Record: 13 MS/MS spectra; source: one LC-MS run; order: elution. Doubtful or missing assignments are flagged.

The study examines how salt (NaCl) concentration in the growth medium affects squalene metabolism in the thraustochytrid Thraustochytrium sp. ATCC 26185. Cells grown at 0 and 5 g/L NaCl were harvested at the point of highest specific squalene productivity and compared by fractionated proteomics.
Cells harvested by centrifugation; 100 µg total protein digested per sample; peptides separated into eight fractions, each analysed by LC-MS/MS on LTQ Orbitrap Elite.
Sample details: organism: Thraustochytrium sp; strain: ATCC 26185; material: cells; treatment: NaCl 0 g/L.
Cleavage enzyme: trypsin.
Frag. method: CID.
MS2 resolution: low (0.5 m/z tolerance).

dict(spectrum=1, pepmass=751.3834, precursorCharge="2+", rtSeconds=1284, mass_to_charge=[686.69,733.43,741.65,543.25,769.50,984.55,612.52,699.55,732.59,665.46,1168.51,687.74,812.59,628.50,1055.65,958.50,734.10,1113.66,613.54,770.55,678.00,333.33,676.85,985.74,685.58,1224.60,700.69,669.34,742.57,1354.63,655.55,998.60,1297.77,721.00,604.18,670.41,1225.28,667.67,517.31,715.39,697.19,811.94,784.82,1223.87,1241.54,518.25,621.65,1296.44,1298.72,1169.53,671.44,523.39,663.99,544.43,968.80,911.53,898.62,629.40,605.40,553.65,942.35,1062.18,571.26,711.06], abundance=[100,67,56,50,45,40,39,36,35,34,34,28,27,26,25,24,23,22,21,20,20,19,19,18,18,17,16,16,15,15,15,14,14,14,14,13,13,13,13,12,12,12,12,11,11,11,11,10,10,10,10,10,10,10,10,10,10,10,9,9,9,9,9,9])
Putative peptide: MQQESKPEPIWK isolated at M+1
Confidence in the match: 0.99
PTMs: none
Matched intensity: 42%
Order not shown by the fragments: P7-E8
Annotated peaks: 333.33 y2, 517.31 b4, 543.25 y4, 544.43 y4 M+1, 604.18 b5, 612.52 y10-H2O 2+, 621.65 y10 2+, 685.58 y11 2+, 715.39 b6-NH3, 732.59 b6, 741.65 prec-H2O 2+, 769.50 y6, 770.55 y6 M+1, 958.50 b8, 984.55 y8, 985.74 y8 M+1, 1055.65 b9, 1113.66 y9, 1168.51 b10, 1169.53 b10 M+1, 1241.54 y10, 1354.63 b11

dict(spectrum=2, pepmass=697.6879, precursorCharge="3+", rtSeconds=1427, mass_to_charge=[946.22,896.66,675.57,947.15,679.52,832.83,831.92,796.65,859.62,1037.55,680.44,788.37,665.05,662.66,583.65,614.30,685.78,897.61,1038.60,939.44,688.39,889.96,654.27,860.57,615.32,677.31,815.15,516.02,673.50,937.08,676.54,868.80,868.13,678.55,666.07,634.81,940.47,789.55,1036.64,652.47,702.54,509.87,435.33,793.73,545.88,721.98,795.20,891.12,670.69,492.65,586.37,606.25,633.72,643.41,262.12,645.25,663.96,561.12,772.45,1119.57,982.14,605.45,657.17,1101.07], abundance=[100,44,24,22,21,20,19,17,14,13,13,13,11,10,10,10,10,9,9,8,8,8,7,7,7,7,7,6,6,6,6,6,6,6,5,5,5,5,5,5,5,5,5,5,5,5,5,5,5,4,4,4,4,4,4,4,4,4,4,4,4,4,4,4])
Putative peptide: AKVEAMC(cam)EAAGLASSPNGAKK isolated at M+1
Confidence in the match: 0.85
Alternative assignments: AKVEAMC(cam)EAAGLASSPN(deam)GAKK (0.05)
PTMs: carbamidomethylation on C7
Matched intensity: 37%
Order not shown by the fragments: A1-K2, M6-E8, A9-L12, P16-K21
Annotated peaks (best match): 586.37 y13 2+, 614.30 y6, 788.37 y8, 789.55 y8 M+1, 796.65 y16 2+, 831.92 y17 2+, 859.62 y9, 860.57 y9 M+1, 896.66 y18 2+, 946.22 y19 2+

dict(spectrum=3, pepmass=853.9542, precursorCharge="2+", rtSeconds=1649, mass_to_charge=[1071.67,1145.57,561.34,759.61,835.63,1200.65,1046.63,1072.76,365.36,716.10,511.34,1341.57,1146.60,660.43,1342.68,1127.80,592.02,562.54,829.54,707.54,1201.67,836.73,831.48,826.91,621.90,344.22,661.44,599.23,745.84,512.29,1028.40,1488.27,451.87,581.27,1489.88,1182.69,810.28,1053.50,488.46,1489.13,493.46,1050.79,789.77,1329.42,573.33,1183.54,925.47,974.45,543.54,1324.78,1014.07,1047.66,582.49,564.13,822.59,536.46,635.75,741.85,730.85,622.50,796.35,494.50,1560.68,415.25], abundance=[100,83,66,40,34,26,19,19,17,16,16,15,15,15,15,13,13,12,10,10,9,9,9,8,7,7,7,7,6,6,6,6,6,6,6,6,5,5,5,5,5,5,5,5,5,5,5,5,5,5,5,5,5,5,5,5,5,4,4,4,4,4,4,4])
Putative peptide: STSTEEPSKVVPVFAK isolated at M+1
Confidence in the match: 0.99
PTMs: none
Matched intensity: 64%
Order not shown by the fragments: S1-S3, T4-E5, P7-V10, P12-V13, F14-K16
Annotated peaks: 365.36 y3, 536.46 y10 2+, 561.34 y5, 592.02 y11-H2O 2+, 660.43 y6, 661.44 y6 M+1, 716.10 y13 2+, 759.61 y7 or y14 2+, 1028.40 b10-H2O, 1046.63 b10, 1047.66 b10 M+1, 1071.67 y10, 1072.76 y10 M+1, 1145.57 b11, 1146.60 b11 M+1, 1182.69 y11-H2O, 1183.54 y11-H2O M+1, 1200.65 y11, 1201.67 y11 M+1, 1324.78 b13-NH3, 1341.57 b13, 1342.68 b13 M+1

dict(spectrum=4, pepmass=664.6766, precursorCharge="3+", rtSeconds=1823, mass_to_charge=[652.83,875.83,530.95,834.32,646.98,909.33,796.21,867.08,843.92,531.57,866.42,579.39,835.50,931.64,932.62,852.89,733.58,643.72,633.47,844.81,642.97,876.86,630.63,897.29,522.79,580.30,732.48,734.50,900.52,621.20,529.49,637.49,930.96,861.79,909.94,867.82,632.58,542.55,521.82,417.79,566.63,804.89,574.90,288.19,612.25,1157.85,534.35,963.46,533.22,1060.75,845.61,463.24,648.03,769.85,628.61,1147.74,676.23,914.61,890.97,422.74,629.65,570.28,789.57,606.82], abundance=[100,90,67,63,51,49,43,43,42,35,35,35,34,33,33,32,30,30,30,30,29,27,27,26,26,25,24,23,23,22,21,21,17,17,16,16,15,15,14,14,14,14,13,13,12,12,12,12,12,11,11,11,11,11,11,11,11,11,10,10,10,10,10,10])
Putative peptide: IQSRPFDSPETGM(ox)QIIR isolated at M+1
Confidence in the match: 0.90
Alternative assignments: IQ(deam)SRPFDSPETGM(ox)QIIR (0.10)
PTMs: oxidation on M13
Matched intensity: 35%
Order not shown by the fragments: I1-Q2, S3-D7, G12-M13
Annotated peaks (best match): 288.19 y2, 529.49 y4, 530.95 y9 2+, 579.39 b10 2+, 733.58 y6, 796.21 b14 2+, 834.32 y7, 835.50 y7 M+1, 852.89 b15 2+, 875.83 y15 2+, 909.33 b16 2+, 931.64 b8, 963.46 y8, 1060.75 y9, 1147.74 y10, 1157.85 b10

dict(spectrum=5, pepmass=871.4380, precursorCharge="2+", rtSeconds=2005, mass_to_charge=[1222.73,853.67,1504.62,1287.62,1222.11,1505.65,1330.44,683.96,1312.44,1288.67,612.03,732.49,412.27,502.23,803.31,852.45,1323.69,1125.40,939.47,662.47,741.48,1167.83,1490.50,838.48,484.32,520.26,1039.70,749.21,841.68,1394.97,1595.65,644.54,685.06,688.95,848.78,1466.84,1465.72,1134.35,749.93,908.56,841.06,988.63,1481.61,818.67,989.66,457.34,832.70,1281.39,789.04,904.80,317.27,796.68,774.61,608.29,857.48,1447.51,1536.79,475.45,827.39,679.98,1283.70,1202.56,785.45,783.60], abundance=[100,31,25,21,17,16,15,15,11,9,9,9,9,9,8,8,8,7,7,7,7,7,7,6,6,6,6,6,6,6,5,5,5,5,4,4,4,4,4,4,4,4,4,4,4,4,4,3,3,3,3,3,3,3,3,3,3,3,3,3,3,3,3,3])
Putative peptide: HVGC(cam)PMAITAENLAEK isolated at M+1
Confidence in the match: 0.99
PTMs: carbamidomethylation on C4
Matched intensity: 19%
Order not shown by the fragments: H1-V2, G3-C4, P5-A7, I8-N12, L13-A14, E15-K16
Annotated peaks: 644.54 y12 2+, 857.48 y8-H2O, 939.47 a9, 988.63 y9, 1281.39 b12, 1287.62 y12, 1288.67 y12 M+1, 1465.72 b14, 1466.84 b14 M+1, 1504.62 y14, 1505.65 y14 M+1

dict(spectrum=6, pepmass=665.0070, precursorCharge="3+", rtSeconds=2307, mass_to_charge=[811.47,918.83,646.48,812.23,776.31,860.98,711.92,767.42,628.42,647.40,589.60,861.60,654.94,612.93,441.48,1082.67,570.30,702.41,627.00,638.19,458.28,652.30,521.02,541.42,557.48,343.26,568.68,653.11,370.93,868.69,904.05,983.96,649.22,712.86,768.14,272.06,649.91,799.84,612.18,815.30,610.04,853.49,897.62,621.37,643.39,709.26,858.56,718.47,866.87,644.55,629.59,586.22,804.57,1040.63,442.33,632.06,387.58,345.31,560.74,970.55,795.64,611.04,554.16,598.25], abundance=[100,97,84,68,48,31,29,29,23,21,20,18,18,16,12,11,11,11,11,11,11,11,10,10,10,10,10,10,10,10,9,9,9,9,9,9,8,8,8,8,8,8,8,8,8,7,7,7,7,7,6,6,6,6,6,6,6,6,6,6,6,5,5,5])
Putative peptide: GVDVAQNMHPEDAAVAIVR isolated at M+1
Confidence in the match: 0.98
PTMs: none
Matched intensity: 47%
Order not shown by the fragments: G1-V2, P10-A13, A16-R19
Annotated peaks: 272.06 b3, 458.28 y4, 521.02 y10 2+, 541.42 y15 3+, 557.48 y5, 570.30 b6, 589.60 y11 2+ or b11 2+, 612.93 y17 3+, 628.42 y6, 629.59 y6 M+1, 654.94 y12 2+, 711.92 y13 2+, 718.47 b14 2+, 768.14 b15 2+, 776.31 y14 2+, 811.47 y15 2+, 815.30 b8, 860.98 y16 2+, 918.83 y17 2+, 1040.63 y10

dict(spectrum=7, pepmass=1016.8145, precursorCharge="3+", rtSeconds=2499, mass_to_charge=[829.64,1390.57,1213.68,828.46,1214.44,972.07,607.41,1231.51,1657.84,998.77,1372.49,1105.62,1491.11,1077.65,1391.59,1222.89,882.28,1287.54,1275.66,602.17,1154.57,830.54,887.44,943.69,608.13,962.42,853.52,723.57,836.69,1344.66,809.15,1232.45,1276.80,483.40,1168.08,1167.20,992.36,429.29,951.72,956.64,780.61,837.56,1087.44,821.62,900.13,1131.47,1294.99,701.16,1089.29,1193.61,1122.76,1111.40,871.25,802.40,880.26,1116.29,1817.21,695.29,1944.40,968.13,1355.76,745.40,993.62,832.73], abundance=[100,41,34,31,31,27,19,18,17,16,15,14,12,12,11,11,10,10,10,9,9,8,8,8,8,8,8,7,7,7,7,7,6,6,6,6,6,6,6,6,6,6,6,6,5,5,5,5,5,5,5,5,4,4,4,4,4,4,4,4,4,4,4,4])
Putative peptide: LSQEQKDYLGIDPDTMPC(cam)KPETYRY isolated at M+1
Confidence in the match: 0.80
Alternative assignments: LSQEQ(deam)KDYLGIDPDTMPC(cam)KPETYRY (0.10); LSQ(deam)EQKDYLGIDPDTMPC(cam)KPETYRY (0.05)
Annotated peaks (best match): 483.40 y3-H2O, 602.17 y4, 607.41 y9 2+, 723.57 y11 2+, 828.46 y6, 829.64 y13 2+, 943.69 y15 2+, 956.64 y7, 972.07 y16 2+, 992.36 b8, 1077.65 a9, 1105.62 b9, 1213.68 y9, 1231.51 y20 2+, 1275.66 b11, 1276.80 b11 M+1, 1344.66 y10, 1355.76 b23 2+, 1390.57 b12, 1391.59 b12 M+1, 1657.84 y13

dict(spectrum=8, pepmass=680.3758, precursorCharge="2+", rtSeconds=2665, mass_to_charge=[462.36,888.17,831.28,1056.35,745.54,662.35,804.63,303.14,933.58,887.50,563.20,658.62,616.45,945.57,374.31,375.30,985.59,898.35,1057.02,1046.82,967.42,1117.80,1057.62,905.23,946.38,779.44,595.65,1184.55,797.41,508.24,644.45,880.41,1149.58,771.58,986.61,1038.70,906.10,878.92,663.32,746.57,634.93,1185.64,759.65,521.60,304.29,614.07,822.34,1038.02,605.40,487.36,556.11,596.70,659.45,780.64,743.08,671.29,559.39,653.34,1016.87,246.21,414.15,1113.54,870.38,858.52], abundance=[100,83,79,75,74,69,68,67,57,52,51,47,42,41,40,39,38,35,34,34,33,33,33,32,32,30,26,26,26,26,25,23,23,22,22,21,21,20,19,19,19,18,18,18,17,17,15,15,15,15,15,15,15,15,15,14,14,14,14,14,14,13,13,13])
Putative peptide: GLTAASLEEIAGAR isolated at M+1
Confidence in the match: 0.99
PTMs: none
Matched intensity: 25%
Order not shown by the fragments: G1-A5
Annotated peaks: 246.21 y2, 303.14 y3, 374.31 y4, 414.15 b5, 487.36 y5, 616.45 y6, 745.54 y7, 746.57 y7 M+1, 858.52 y8, 945.57 y9, 946.38 y9 M+1, 985.59 b10, 986.61 b10 M+1, 1038.70 b11-H2O, 1113.54 b12, 1184.55 b13, 1185.64 b13 M+1

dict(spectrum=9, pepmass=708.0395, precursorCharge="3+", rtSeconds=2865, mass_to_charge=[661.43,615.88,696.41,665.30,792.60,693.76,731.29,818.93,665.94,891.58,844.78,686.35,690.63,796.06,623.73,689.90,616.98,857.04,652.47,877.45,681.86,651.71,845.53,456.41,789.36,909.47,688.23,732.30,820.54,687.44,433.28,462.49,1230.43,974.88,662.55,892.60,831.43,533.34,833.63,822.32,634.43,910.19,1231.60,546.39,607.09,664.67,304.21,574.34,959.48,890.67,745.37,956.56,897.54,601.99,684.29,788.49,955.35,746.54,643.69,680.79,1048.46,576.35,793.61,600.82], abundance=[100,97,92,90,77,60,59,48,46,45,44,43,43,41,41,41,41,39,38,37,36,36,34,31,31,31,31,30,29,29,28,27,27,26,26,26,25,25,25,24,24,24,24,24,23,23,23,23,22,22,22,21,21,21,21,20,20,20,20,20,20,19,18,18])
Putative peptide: VLLQYKGEDLAVMDIEER isolated at M+1
Confidence in the match: 0.98
PTMs: none
Matched intensity: 33%
Order not shown by the fragments: V1-L2, L3-K6, G7-A11, E17-R18
Annotated peaks: 304.21 y2, 433.28 y3, 546.39 y4, 607.09 b11-H2O 2+, 615.88 b11 2+, 661.43 y5, 662.55 y5 M+1, 665.30 b12 2+, 731.29 b13 2+, 745.37 b6, 788.49 b14 2+, 792.60 y6, 793.61 y6 M+1, 891.58 y7, 892.60 y7 M+1, 909.47 b16 2+, 955.35 y16 2+

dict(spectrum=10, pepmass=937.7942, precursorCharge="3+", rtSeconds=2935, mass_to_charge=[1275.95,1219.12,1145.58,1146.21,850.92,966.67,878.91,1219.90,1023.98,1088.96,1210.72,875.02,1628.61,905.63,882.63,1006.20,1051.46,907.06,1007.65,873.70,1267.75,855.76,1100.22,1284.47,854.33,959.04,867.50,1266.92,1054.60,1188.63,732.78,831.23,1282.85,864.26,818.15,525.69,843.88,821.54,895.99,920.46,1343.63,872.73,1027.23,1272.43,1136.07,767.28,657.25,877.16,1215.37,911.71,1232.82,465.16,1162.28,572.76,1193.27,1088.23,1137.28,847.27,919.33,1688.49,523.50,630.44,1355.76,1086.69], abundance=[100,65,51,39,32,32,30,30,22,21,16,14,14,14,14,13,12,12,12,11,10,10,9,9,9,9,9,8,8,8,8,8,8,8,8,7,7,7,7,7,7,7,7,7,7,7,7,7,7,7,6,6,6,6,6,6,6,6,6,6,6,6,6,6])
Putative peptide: FIIFNEDGEIVADAQHEHEQIMPK isolated at M+1
Confidence in the match: 0.45
Alternative assignments: FIIFN(deam)EDGEIVADAQHEHEQIMPK (0.40)
Annotated peaks (best match): 732.78 b13 2+ or b19 3+, 767.28 y13 2+, 850.92 y22 3+, 873.70 y15 2+, 882.63 y7 or y23-H2O 3+, 919.33 b8-NH3, 966.67 y17 2+, 1023.98 y18 2+, 1088.96 y19 2+ or b19-H2O 2+, 1145.58 y20 2+, 1162.28 b20 2+, 1275.95 y22 2+, 1284.47 b22 2+

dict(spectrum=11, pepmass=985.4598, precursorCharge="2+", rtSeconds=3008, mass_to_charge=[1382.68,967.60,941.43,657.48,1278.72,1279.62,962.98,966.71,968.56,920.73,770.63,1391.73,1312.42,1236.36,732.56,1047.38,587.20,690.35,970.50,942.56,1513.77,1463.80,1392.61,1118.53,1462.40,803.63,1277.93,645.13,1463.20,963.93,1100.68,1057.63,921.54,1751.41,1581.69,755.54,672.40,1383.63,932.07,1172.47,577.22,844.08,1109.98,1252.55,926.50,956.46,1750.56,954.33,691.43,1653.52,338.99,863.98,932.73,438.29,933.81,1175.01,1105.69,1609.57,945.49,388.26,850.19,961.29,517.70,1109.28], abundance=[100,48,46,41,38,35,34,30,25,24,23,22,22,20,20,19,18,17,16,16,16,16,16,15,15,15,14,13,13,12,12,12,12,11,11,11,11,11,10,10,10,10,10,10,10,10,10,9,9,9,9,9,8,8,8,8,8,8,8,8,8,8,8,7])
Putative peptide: GGLMFAIC(cam)ADEASQEAVAK isolated at M+2
Confidence in the match: 0.99
PTMs: carbamidomethylation on C8
Matched intensity: 28%
Order not shown by the fragments: G1-M4, F5-A6, D10-E11, Q14-E15, A16-V17, A18-K19
Annotated peaks: 388.26 y4, 577.22 b6, 645.13 y6, 672.40 b7-H2O, 690.35 b7, 691.43 b7 M+1, 732.56 y7, 803.63 y8, 850.19 b8, 1047.38 y10, 1118.53 y11, 1236.36 b12, 1278.72 y12, 1279.62 y12 M+1, 1391.73 y13, 1392.61 y13 M+1, 1609.57 y15, 1750.56 b17, 1751.41 b17 M+1

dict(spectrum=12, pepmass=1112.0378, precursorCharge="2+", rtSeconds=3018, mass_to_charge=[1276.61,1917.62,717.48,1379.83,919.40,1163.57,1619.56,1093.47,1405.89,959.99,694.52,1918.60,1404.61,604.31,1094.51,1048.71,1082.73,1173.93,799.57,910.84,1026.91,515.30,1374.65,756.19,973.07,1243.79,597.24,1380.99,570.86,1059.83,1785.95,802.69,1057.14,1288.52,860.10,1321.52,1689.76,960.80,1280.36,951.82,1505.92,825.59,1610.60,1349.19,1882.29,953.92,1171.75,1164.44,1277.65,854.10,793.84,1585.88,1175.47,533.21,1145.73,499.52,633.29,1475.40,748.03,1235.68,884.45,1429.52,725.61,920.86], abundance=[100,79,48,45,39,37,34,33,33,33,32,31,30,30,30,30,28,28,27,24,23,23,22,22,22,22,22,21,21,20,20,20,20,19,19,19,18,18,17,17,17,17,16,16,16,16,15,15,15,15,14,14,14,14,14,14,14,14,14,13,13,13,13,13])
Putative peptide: GMDVTDQAKIDEAMIALDGTK isolated at M+1
Confidence in the match: 0.98
PTMs: none
Matched intensity: 42%
Order not shown by the fragments: G1-D3, V4-T5, Q7-A8, L17-D18, G19-K21
Annotated peaks: 515.30 y5-H2O, 533.21 y5, 604.31 y6, 717.48 y7, 802.69 y15 2+, 860.10 y16 2+, 919.40 y9, 959.99 y18 2+, 1048.71 y10, 1163.57 y11, 1164.44 y11 M+1, 1276.61 y12, 1277.65 y12 M+1, 1374.65 b13, 1404.61 y13, 1585.88 y15-H2O, 1689.76 b16, 1785.95 b17-NH3, 1917.62 b18, 1918.60 b18 M+1

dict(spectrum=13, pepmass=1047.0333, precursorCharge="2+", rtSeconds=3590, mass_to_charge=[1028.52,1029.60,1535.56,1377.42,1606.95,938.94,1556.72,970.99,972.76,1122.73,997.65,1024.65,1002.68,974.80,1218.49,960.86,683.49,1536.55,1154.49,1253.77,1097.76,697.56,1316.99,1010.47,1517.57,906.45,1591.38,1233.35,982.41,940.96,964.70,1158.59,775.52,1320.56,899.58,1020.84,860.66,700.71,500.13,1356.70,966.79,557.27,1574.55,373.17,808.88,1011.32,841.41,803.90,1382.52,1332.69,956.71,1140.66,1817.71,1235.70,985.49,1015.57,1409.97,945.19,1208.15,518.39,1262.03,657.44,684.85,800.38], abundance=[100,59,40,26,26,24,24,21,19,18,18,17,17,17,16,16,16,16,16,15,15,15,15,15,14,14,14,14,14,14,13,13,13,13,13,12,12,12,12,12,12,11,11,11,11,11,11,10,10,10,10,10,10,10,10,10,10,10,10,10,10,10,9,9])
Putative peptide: C(cam)LVIAGTGSNNTEGTVAATKK isolated at M+1
Confidence in the match: 0.99
PTMs: carbamidomethylation on C1
Matched intensity: 24%
Order not shown by the fragments: C1-V3, G6-T7, N10-E13, G14-V16, A17-T19
Annotated peaks: 373.17 b3, 500.13 y5-H2O, 518.39 y5, 557.27 b5, 775.52 y8, 803.90 y17 2+, 841.41 b9-H2O, 1233.35 y12, 1320.56 y13, 1377.42 y14, 1517.57 y16-H2O, 1535.56 y16, 1536.55 y16 M+1, 1556.72 b16-H2O, 1574.55 b16, 1817.71 b19